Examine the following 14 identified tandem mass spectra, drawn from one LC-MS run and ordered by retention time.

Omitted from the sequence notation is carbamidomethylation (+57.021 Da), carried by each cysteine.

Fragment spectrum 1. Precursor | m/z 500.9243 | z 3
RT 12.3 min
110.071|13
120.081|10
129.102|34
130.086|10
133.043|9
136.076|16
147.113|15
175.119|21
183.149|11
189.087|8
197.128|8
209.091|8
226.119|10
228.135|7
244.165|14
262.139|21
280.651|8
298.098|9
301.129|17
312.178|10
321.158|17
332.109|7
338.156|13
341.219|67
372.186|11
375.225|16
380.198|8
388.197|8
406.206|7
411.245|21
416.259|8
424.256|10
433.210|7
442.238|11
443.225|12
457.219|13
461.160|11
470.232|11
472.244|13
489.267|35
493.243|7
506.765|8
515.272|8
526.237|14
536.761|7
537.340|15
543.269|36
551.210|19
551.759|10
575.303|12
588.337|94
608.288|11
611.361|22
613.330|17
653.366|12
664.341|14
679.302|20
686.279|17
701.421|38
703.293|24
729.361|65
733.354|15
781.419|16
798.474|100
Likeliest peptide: NKYHCPIVNLDK
Assignment confidence: near certain, 99%
Monoisotopic mass: 1499.7555 Da | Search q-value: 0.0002
Matched peaks: [(110.071, "imm. H"), (129.102, "y1-H2O"), (130.086, "y1-NH3"), (133.043, "imm. C(cam)"), (136.076, "imm. Y"), (147.113, "y1"), (226.119, "b2-NH3"), (228.135, "internal-NL"), (262.139, "y2"), (298.098, "internal-HC"), (301.129, "internal-YH"), (375.225, "y3"), (388.197, "b3-H2O"), (406.206, "b3"), (424.256, "internal-PIVN"), (457.219, "b7++"), (461.160, "internal-YHC"), (472.244, "y4-NH3"), (489.267, "y4"), (515.272, "a4"), (526.237, "b4-NH3"), (537.340, "internal-PIVNL"), (543.269, "b4"), (588.337, "y5"), (686.279, "b5-NH3"), (701.421, "y6"), (703.293, "b5"), (798.474, "y7")]

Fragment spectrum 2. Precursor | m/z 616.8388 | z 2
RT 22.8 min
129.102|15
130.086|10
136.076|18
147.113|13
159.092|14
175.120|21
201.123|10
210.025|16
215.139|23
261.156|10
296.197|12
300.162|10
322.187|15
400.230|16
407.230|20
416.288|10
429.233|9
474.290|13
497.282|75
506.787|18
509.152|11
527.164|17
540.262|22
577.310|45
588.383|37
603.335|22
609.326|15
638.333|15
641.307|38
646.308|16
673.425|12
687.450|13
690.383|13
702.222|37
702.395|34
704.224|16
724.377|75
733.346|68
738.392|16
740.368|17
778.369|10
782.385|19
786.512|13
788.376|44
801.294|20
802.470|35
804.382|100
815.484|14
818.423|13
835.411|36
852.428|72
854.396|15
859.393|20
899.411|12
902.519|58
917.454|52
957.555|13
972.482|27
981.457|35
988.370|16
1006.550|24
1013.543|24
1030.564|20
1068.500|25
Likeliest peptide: TTQSLVEVVEK
Assignment confidence: very likely, 90%
Monoisotopic mass: 1231.6660 Da | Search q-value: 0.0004
Matched peaks: [(129.102, "y1-H2O"), (130.086, "y1-NH3"), (147.113, "y1"), (474.290, "y4"), (506.787, "y9-H2O++"), (603.335, "y5"), (702.395, "y6"), (815.484, "y7"), (902.519, "y8"), (1013.543, "y9-NH3"), (1030.564, "y9")]

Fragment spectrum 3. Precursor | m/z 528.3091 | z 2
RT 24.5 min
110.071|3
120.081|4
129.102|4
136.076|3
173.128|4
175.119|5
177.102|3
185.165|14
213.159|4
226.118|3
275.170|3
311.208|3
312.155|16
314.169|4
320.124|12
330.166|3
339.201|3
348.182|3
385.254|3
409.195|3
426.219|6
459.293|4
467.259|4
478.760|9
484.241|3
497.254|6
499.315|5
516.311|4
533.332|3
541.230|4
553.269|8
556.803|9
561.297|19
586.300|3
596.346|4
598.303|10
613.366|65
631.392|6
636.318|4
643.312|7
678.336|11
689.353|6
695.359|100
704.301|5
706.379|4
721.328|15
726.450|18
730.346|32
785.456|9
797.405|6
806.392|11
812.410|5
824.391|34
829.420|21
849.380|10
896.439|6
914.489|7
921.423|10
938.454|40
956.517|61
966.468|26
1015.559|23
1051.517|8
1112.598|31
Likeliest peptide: DTILPGALQK
Assignment confidence: very likely, 90%
Monoisotopic mass: 1054.6023 Da | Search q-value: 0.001
Matched peaks: [(129.102, "y1-H2O"), (275.170, "y2"), (312.155, "b3-H2O"), (330.166, "b3"), (459.293, "y4"), (516.311, "y5"), (613.366, "y6"), (726.450, "y7")]

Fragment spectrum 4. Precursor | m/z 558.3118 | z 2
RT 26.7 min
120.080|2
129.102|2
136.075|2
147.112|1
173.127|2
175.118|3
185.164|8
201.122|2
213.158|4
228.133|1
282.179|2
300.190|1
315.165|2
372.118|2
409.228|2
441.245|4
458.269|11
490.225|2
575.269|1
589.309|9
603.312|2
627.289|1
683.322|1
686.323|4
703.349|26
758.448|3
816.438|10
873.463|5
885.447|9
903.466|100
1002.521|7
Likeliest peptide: LVSLNMPVSR
Assignment confidence: near certain, 99%
Monoisotopic mass: 1114.6169 Da | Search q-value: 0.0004
Matched peaks: [(173.127, "internal-SL-CO"), (175.118, "y1"), (185.164, "a2"), (201.122, "internal-SL"), (213.158, "b2"), (228.133, "internal-LN"), (282.179, "b3-H2O"), (300.190, "b3"), (315.165, "internal-SLN"), (441.245, "y4-NH3"), (458.269, "y4"), (589.309, "y5"), (686.323, "y6-NH3"), (703.349, "y6"), (816.438, "y7"), (885.447, "y8-H2O"), (903.466, "y8")]

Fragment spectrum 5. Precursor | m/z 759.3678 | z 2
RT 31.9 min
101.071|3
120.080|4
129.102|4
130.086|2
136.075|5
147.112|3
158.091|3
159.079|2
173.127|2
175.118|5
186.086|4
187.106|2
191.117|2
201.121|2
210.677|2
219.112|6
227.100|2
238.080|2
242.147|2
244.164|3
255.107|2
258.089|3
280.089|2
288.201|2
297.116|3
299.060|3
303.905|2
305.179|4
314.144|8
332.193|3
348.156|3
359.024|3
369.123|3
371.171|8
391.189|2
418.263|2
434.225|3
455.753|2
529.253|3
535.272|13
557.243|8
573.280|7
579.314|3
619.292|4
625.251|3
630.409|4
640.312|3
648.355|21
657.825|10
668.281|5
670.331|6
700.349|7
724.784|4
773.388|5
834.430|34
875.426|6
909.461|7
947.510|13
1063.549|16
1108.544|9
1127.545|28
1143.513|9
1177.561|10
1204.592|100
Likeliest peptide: NAQPCLWLTETGK
Assignment confidence: near certain, 99%
Monoisotopic mass: 1516.7344 Da | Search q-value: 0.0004
Matched peaks: [(101.071, "imm. Q"), (129.102, "y1-H2O"), (130.086, "y1-NH3"), (147.112, "y1"), (158.091, "a2"), (186.086, "b2"), (187.106, "y2-NH3"), (258.089, "internal-PC"), (297.116, "b3-NH3"), (305.179, "y3"), (314.144, "b3"), (371.171, "internal-PCL"), (434.225, "y4"), (535.272, "y5"), (573.280, "internal-CLWL"), (648.355, "y6"), (657.825, "y11-H2O++"), (670.331, "internal-PCLWL"), (834.430, "y7"), (947.510, "y8"), (1204.592, "y10")]

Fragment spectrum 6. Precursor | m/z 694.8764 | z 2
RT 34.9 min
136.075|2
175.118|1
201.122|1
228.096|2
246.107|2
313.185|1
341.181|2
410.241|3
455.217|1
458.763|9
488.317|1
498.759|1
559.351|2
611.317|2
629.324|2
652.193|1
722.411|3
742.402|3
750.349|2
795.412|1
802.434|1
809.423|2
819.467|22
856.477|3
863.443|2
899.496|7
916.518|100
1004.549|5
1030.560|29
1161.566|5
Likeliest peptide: SASLNPPYASLIR
Assignment confidence: near certain, 99%
Monoisotopic mass: 1387.7460 Da | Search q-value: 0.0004
Matched peaks: [(136.075, "imm. Y"), (175.118, "y1"), (201.122, "internal-SL"), (228.096, "b3-H2O"), (246.107, "b3"), (341.181, "b4-H2O"), (410.241, "y7++"), (455.217, "b5-H2O"), (458.763, "y8++"), (488.317, "y4"), (559.351, "y5"), (629.324, "internal-PPYASL"), (722.411, "y6"), (802.434, "y7-NH3"), (819.467, "y7"), (899.496, "y8-NH3"), (916.518, "y8"), (1030.560, "y9")]

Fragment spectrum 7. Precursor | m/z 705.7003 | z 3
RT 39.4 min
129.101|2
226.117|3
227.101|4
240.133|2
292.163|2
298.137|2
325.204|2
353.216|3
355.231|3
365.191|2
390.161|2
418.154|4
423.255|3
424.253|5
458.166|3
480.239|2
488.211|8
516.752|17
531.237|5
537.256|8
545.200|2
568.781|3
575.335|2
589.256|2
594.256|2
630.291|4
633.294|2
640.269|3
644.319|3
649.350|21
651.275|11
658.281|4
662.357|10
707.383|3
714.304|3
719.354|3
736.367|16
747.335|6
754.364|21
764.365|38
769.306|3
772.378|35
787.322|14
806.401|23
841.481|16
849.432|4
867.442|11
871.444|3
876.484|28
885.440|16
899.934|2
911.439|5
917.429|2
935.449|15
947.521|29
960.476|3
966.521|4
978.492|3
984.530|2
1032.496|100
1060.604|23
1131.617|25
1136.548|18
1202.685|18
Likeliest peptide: QLISSQDIVVPEACSIEVK
Assignment confidence: very likely, 90%
Monoisotopic mass: 2114.0929 Da | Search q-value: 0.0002
Matched peaks: [(129.101, "y1-H2O"), (298.137, "internal-PEA"), (355.231, "b3"), (418.154, "internal-SSQD"), (424.253, "b4-H2O"), (458.166, "internal-PEAC"), (516.752, "y9++"), (545.200, "internal-PEACS"), (575.335, "y5"), (658.281, "internal-PEACSI"), (754.364, "b7-H2O"), (772.378, "b7"), (806.401, "y7"), (917.429, "y8-H2O"), (935.449, "y8"), (966.521, "b9-H2O"), (984.530, "b9"), (1032.496, "y9")]
Another precursor seems to contribute: NIHNDGLITPQFDPEYKL, charge 3, m/z 705.35; its peaks: b3 365.191, y3 423.255, b5 594.256, y5 649.350, b6 651.275, b7 764.365, y7 911.439, b9 978.492, y9 1136.548

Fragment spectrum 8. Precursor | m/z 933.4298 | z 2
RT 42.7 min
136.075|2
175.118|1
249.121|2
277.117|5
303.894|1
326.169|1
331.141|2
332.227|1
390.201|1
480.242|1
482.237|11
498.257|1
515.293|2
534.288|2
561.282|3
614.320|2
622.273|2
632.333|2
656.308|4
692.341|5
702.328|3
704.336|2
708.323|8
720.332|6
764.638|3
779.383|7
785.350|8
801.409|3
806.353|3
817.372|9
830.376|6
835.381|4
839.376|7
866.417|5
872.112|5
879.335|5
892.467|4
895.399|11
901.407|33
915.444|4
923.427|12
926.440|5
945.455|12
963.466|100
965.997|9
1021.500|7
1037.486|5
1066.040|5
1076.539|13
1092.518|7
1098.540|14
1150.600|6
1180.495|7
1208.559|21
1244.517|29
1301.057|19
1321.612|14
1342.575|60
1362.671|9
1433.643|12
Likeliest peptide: (pyro)-QFASQDNAELFAGEVEK
Assignment confidence: very likely, 90%
Monoisotopic mass: 1864.8479 Da | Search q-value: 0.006
Matched peaks: [(561.282, "y5"), (779.383, "y7"), (892.467, "y8"), (1021.500, "y9"), (1321.612, "y12")]

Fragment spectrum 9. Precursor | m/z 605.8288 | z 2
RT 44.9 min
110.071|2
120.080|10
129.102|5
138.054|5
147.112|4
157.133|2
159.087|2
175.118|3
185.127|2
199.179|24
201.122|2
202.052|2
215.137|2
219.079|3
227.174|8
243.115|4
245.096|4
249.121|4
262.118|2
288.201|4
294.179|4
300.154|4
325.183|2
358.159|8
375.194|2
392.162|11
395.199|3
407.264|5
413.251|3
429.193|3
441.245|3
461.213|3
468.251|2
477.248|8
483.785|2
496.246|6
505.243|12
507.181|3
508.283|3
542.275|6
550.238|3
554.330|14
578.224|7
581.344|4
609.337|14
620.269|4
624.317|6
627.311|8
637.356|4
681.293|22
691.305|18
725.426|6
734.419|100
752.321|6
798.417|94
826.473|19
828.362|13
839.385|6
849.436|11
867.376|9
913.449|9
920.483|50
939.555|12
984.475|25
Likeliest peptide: ILADPM(ox)FLFK
Assignment confidence: near certain, 99%
Monoisotopic mass: 1209.6468 Da | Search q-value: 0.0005
Matched peaks: [(120.080, "imm. F"), (129.102, "y1-H2O"), (147.112, "y1"), (199.179, "a2"), (227.174, "b2"), (294.179, "y2"), (300.154, "internal-LAD"), (392.162, "internal-PM(ox)F"), (407.264, "y3"), (505.243, "internal-PM(ox)FL"), (554.330, "y4"), (734.419, "y6-CH4SO"), (798.417, "y6"), (913.449, "y7"), (920.483, "y8-CH4SO"), (984.475, "y8")]

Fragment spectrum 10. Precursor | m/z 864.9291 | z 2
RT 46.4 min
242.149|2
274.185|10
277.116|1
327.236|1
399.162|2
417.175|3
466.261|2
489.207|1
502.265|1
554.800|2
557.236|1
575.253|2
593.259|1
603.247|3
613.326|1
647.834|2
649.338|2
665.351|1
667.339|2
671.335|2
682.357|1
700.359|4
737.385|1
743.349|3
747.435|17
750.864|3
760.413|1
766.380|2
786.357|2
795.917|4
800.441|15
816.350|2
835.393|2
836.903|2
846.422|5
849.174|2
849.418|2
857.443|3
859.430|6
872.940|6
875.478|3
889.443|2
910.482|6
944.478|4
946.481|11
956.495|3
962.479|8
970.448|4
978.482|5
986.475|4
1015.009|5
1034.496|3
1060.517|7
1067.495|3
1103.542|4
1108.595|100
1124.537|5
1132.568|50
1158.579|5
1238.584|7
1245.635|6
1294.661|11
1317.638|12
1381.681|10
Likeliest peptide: EFASWPTYPQLYVK
Assignment confidence: very likely, 90%
Monoisotopic mass: 1727.8559 Da | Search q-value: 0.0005
Matched peaks: [(277.116, "b2"), (417.175, "b4-H2O"), (502.265, "internal-YPQL"), (554.800, "y9++"), (603.247, "b5-H2O"), (647.834, "y10++"), (682.357, "y11-H2O++"), (700.359, "internal-PTYPQL"), (747.435, "y6"), (1108.595, "y9"), (1294.661, "y10")]

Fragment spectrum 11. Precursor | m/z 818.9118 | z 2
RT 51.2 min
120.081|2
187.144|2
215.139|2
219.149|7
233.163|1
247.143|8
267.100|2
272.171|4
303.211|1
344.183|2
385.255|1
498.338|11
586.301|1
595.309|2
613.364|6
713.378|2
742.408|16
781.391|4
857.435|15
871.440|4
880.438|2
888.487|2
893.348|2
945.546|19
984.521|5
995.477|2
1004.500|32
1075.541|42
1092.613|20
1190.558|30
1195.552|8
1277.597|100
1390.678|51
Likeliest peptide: VFISDAFDEDLLPR
Assignment confidence: near certain, 99%
Monoisotopic mass: 1635.8144 Da | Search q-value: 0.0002
Matched peaks: [(120.081, "imm. F"), (219.149, "a2"), (247.143, "b2"), (272.171, "y2"), (385.255, "y3"), (498.338, "y4"), (613.364, "y5"), (742.408, "y6"), (857.435, "y7"), (1004.500, "y8"), (1075.541, "y9"), (1190.558, "y10"), (1277.597, "y11"), (1390.678, "y12")]
Another precursor seems to contribute: TLEVAEDVWAETFK, charge 2, m/z 819.41; its peaks: b2 215.139, b3 344.183, y5 595.309, y6 781.391, y8 995.477, y10 1195.552

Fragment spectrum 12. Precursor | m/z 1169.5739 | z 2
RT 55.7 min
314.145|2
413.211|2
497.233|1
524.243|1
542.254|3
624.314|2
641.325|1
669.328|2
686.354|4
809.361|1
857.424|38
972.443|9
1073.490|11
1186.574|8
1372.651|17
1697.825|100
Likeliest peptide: GQQVEVPDIWLTDGNPWEVR
Assignment confidence: near certain, 99%
Monoisotopic mass: 2337.1390 Da | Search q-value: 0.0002
Matched peaks: [(314.145, "b3"), (413.211, "b4"), (524.243, "b5-H2O"), (542.254, "b5"), (641.325, "b6"), (669.328, "y5-NH3"), (686.354, "y5"), (857.424, "y7"), (972.443, "y8"), (1073.490, "y9"), (1186.574, "y10"), (1372.651, "y11"), (1697.825, "y14")]

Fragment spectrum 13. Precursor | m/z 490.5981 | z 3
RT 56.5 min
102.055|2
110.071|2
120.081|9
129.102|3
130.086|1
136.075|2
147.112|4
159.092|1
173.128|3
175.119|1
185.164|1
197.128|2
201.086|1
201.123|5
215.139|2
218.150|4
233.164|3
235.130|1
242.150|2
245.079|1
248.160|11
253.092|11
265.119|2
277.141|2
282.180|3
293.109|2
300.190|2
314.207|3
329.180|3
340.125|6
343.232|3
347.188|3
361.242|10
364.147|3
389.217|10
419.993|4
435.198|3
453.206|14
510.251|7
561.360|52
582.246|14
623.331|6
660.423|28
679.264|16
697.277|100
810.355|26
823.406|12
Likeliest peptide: HDSLEDLVSILTK
Assignment confidence: near certain, 99%
Monoisotopic mass: 1468.7773 Da | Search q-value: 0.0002
Matched peaks: [(102.055, "imm. E"), (110.071, "imm. H"), (129.102, "y1-H2O"), (130.086, "y1-NH3"), (147.112, "y1"), (173.128, "internal-SL-CO"), (197.128, "internal-LT-H2O"), (201.123, "internal-SL"), (215.139, "internal-LT"), (248.160, "y2"), (253.092, "b2"), (282.180, "internal-LVS-H2O"), (300.190, "internal-LVS"), (314.207, "internal-SIL"), (340.125, "b3"), (343.232, "y3-H2O"), (361.242, "y3"), (435.198, "b4-H2O"), (453.206, "b4"), (561.360, "y5"), (582.246, "b5"), (660.423, "y6"), (679.264, "b6-H2O"), (697.277, "b6"), (810.355, "b7")]

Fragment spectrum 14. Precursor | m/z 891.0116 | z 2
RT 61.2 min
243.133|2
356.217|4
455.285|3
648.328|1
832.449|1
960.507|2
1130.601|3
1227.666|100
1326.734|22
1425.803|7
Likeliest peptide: ELLVVPAVQAIVESTGR
Assignment confidence: near certain, 99%
Monoisotopic mass: 1780.0094 Da | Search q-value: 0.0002
Matched peaks: [(243.133, "b2"), (356.217, "b3"), (455.285, "b4"), (648.328, "y6"), (832.449, "y8"), (960.507, "y9"), (1227.666, "y12"), (1326.734, "y13"), (1425.803, "y14")]

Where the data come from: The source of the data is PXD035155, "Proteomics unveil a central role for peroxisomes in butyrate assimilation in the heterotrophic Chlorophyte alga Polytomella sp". Material from Polytomella sp. SAG 198.80 was analysed. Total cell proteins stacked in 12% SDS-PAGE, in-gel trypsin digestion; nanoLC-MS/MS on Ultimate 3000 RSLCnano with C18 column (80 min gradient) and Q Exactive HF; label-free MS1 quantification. The proteins were cleaved with trypsin. Instrument for these spectra: Q Exactive HF.